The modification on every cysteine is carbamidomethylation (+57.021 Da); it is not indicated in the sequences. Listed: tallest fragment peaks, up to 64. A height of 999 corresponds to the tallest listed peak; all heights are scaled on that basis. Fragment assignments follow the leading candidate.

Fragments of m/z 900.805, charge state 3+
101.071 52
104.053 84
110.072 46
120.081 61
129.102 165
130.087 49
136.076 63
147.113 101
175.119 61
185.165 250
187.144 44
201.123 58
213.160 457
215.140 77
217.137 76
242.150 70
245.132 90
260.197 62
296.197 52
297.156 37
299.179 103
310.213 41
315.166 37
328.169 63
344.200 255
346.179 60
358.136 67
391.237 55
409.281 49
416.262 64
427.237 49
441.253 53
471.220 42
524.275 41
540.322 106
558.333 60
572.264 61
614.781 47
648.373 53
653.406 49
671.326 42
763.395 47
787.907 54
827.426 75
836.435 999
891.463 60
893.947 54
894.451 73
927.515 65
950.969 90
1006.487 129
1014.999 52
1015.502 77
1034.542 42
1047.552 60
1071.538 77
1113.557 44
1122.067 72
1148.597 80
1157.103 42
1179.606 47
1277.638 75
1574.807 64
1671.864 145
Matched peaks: y1 147.113, y2 260.197, y3 391.237, y5 648.373, y6 763.395, y7 891.463, y9 1047.552, y9^2+ 524.275, y10 1148.597, y11 1277.638, y14 1574.807, y14^2+ 787.907, y15 1671.864, y15^2+ 836.435, y16^2+ 893.947, y17^2+ 950.969, y18^2+ 1014.999, y19^2+ 1071.538, y20^2+ 1122.067, b2 213.160, b3 344.200, b5 558.333, y1-H2O 129.102, y1-NH3 130.087, y15-H2O^2+ 827.426, y18-NH3^2+ 1006.487, y20-NH3^2+ 1113.557, b5-H2O 540.322, b6-H2O 653.406, a2 185.165, int. LT-CO 187.144, int. SL 201.123, int. LT 215.140, int. LM-CO 217.137, int. LQ 242.150, int. LM 245.132, int. MLT-H2O 328.169, int. MLT 346.179, int. QND 358.136, int. LQND 471.220, Imm-Q 101.071, Imm-M 104.053, y16^2+ isotope 894.451, y18^2+ isotope 1015.502
Putative peptide: VLMLTLQNDPPSLETGVQDKEMLK with an M+1 precursor
Match probability: 0.90
Could also be: none close
PTMs: none; Formula: C117H199N29O39S2; Protein: Serine/threonine-protein kinase OSR1 (OXSR1, O95747); Position in protein: 235-258; Measured neutral mass: 2699.393 Da (M+1 peak)

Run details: Sample: Homo sapiens. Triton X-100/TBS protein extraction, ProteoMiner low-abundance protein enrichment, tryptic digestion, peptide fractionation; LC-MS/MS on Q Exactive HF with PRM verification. Sample details: material: kidney tissue; method: LC-MS/MS, Q Exactive HF. Protein digestion was performed with trypsin. The fragments were produced by HCD.